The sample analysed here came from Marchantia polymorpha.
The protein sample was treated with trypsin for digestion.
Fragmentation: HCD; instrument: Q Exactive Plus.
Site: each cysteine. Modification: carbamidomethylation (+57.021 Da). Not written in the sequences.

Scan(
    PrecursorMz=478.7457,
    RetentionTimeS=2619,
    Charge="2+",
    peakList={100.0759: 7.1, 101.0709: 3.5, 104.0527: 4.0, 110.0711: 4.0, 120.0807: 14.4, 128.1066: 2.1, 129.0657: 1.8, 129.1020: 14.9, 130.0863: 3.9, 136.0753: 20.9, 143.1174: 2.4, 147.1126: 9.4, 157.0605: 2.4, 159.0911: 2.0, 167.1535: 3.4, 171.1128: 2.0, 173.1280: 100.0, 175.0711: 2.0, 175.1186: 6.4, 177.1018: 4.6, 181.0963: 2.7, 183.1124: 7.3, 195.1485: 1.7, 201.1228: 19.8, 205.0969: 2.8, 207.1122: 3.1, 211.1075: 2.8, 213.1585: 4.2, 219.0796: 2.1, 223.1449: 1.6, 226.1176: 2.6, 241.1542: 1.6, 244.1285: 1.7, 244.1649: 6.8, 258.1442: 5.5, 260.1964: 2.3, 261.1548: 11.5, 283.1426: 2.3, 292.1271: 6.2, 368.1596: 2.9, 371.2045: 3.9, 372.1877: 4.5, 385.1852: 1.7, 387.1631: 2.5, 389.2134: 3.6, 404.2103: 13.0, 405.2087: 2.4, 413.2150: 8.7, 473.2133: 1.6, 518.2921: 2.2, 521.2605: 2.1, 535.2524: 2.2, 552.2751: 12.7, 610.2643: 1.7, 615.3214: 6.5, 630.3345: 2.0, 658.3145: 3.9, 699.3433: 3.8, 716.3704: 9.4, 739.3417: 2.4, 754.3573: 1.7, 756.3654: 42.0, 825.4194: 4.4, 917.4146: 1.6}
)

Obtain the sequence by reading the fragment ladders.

Precursor m/z 478.7457, charge 2+, neutral mass 955.477 Da.

y ladder (C-terminus first), start = water + proton (19.018):
y1 147.1126: +128.0948 = K
y2 261.1548: +114.0422 = N
y3 389.2134: +128.0586 = Q
y4 552.2751: +163.0617 = Y
y5 699.3433: +147.0682 = F
y6 756.3654: +57.0221 = G
Going from the last y ion to the whole peptide (MH+): 200.12 = a gap that fits L/I + S, or T + V (order open)

b ladder, read from the N-terminal end, beginning with a proton (1.007):
b2 201.1228: +200.1155 = a gap that fits L/I + S, or T + V (order open)
b3 258.1442: +57.0214 = G
b4 405.2087: +147.0645 = F

Putting the steps together: <gap 200.1155>GFYQNK. This is not a full sequence.

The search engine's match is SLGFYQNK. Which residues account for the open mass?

200.1155 = SL (calculated 200.116)
The whole peptide comes to 955.476 Da, against 955.477 measured.

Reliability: 99%
Annotation: 147.1126 [y1], 261.1548 [y2], 389.2134 [y3], 552.2751 [y4], 699.3433 [y5], 756.3654 [y6], 201.1228 [b2], 258.1442 [b3], 405.2087 [b4], 129.1020 [y1-H2O], 130.0863 [y1-NH3], 244.1285 [y2-NH3], 371.2045 [y3-H2O], 372.1877 [y3-NH3], 535.2524 [y4-NH3], 739.3417 [y6-NH3], 183.1124 [b2-H2O], 173.1280 [a2], 143.1174 [int LG-CO], 171.1128 [int LG], 177.1018 [int GF-CO], 205.0969 [int GF], 292.1271 [int YQ], 368.1596 [int GFY], 101.0709 [Q immonium], 120.0807 [F immonium], 136.0753 [Y immonium]